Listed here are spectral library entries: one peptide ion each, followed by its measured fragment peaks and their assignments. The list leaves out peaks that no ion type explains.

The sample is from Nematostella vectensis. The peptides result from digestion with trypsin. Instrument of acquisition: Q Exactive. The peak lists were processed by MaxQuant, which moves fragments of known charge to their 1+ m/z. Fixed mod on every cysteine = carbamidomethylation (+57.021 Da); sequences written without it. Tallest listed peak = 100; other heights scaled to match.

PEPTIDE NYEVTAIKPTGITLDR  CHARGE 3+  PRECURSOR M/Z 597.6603
136.076(26.0) = imm(Y);173.092(5.0) = internal TA;173.129(2.8) = internal VT-CO;175.119(13.0) = y1;183.113(5.0) = internal VT-H2O
201.124(5.4) = internal VT;215.139(2.3) = internal IT;229.119(3.0) = internal EV;242.187(6.6) = internal IK;250.119(41.5) = a2
254.150(9.7) = internal VTA-H2O;261.087(9.4) = b2-NH3;265.118(3.7) = internal YE-CO;272.160(4.8) = internal VTA;278.114(21.3) = b2
286.176(2.9) = internal TAI;293.113(4.1) = internal YE;312.155(4.0) = internal EVT-H2O;330.165(2.9) = internal EVT;385.245(2.3) = internal VTAI
389.145(1.6) = b3-H2O;390.128(3.8) = b3-NH3;401.204(6.3) = internal EVTA;407.156(17.4) = b3;504.278(5.2) = y4
674.382(5.3) = y6;775.428(6.7) = y7;854.478(3.2) = y8-H2O;855.465(2.5) = y8-NH3;872.483(100.0) = y8
982.560(4.2) = y9-H2O;1000.579(39.4) = y9;1113.658(4.9) = y10;1184.696(6.3) = y11;1285.748(28.1) = y12
1384.817(19.5) = y13;1495.841(9.4) = y14-H2O;1513.858(24.7) = y14
Est. probability: 0.99

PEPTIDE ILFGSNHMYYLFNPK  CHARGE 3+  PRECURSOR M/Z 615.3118
129.102(44.7) = y1-H2O;130.086(15.6) = y1-NH3;136.076(24.0) = imm(Y);147.113(27.1) = y1;199.180(81.2) = a2
226.155(14.7) = y2-H2O;227.176(25.3) = b2;244.166(65.0) = y2;341.182(18.3) = y3-NH3;358.208(19.8) = y3
781.423(12.3) = y6;944.486(21.2) = y7;1075.524(20.1) = y8;1212.585(19.4) = y9;1470.679(29.6) = y12
1600.727(20.0) = y13-NH3;1617.749(100.0) = y13;1730.829(21.8) = y14
Est. probability: 0.99

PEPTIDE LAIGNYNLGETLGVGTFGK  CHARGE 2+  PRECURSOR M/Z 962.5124
136.076(28.7) = imm(Y);147.113(8.0) = y1;157.134(7.7) = a2;171.113(5.4) = internal IG;185.128(29.1) = b2
204.134(6.0) = y2;285.157(5.5) = internal IGN;351.205(11.6) = y3;452.249(21.4) = y4;491.264(8.4) = y5-H2O
509.272(42.2) = y5;608.334(5.4) = y6;615.316(7.2) = b6-NH3;665.364(34.0) = y7;778.442(6.9) = y8
879.496(11.0) = y9;1008.547(6.5) = y10;1047.532(7.3) = y11-H2O;1065.558(100.0) = y11;1178.638(22.9) = y12
1292.680(32.3) = y13;1455.750(7.2) = y14
Est. probability: 0.99